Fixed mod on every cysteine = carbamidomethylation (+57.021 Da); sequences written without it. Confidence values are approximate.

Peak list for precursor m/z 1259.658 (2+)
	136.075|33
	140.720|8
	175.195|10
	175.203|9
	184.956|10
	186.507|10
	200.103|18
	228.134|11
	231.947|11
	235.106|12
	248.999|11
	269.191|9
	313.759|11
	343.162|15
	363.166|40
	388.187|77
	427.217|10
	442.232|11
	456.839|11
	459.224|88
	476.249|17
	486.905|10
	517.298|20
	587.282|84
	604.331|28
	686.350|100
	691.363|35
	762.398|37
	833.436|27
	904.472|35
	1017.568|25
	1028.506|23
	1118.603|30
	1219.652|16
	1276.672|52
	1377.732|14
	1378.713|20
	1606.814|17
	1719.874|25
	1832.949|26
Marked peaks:
| m/z | ion |
|---|---|
| 686.350 | b6+ |
| 459.224 | b4+ |
| 587.282 | b5+ |
| 388.187 | b3+ |
| 1276.672 | y14+ |
| 363.166 | internal-YAQ |
| 762.398 | y8+ |
| 691.363 | y7+ |
| 904.472 | y10+ |
| 136.075 | immonium Y |
| 1118.603 | y12+ |
| 604.331 | y6+ |
| 833.436 | y9+ |
| 1832.949 | y19+ |
| 1719.874 | y18+ |
| 1028.506 | b9+ |
| 517.298 | y5+ |
| 200.103 | internal-AQ |
| 476.249 | internal-IYAQ |
| 1219.652 | y13+ |
| 343.162 | internal-IND |
| 1377.732 | y15+ |
| 235.106 | internal-YA |
| 442.232 | internal-VIND |
| 228.134 | internal-QV |
Peptide: (pyro)-QIYAQVINDLTGTTLAAASSAGLEK
Conf.: 99%
PTMs: cyclisation to pyroglutamate on the N-terminus
Elemental formula: C110H180N28O39
Share of listed intensity explained: 83%
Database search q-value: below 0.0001
Taxon: Prevotella intermedia
Stretches of unproven order: Q1-Y3, N8-D9, T14-L15, A21-K25

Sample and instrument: Sample species: Prevotella intermedia ATCC 25611 = DSM 20706. Conditions of this sample: strain: ATCC 25611. Proteins were digested with trypsin. Acquisition instrument: Orbitrap Fusion Lumos.